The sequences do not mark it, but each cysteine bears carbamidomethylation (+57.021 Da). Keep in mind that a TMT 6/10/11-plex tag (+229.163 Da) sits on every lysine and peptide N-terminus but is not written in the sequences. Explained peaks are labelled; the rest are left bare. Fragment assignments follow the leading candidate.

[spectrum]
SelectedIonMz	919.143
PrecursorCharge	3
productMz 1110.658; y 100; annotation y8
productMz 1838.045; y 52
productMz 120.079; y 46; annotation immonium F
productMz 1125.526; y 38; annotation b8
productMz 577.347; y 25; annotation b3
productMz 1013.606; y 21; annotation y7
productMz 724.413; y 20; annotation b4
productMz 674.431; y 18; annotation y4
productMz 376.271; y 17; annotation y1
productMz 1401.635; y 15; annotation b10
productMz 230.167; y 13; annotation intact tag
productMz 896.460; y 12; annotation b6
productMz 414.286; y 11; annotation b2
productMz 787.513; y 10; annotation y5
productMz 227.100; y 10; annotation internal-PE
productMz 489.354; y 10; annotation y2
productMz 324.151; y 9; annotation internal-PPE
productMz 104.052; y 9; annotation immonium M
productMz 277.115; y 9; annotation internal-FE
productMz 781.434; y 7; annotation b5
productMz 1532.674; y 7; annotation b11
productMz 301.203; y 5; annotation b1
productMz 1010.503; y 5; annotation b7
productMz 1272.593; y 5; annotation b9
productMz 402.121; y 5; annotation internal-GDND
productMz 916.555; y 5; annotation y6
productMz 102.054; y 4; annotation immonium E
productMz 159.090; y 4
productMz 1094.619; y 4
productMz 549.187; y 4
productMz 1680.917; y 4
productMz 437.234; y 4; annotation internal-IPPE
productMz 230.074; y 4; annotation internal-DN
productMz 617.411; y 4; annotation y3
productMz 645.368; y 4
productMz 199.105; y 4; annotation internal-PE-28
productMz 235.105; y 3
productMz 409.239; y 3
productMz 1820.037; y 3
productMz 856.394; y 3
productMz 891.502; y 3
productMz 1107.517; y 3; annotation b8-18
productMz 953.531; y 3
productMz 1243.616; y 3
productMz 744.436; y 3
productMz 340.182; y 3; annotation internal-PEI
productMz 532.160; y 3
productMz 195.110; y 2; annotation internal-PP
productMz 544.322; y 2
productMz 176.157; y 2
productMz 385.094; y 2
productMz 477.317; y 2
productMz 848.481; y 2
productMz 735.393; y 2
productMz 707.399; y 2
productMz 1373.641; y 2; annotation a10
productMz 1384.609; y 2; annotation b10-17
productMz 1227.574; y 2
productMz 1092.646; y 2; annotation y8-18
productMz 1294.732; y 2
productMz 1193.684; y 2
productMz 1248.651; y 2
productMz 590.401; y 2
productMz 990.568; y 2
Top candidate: ALYFGDNDFEMIPPEIGQLK
How sure: very strong, 99%
Calculated monoisotopic mass: 2754.4344 Da
Bonds covered: 19 of 19
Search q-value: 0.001
From protein: Disease resistance R13L4/SHOC-2-like LRR domain-containing protein (NEMVEDRAFT_v1g173264, A7SQP8)
Position in protein: 138-157
Species: Nematostella vectensis
Neutral mass: 2754.407 Da
Residues the ladder does not order: none

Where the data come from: Source species: Nematostella vectensis. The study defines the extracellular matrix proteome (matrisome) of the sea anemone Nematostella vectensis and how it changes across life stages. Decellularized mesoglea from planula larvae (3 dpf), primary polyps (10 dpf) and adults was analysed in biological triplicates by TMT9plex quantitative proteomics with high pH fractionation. Experimental condition: material: decellularized mesoglea (extracellular matrix). Proteins were digested with trypsin. Instrument used: Q Exactive.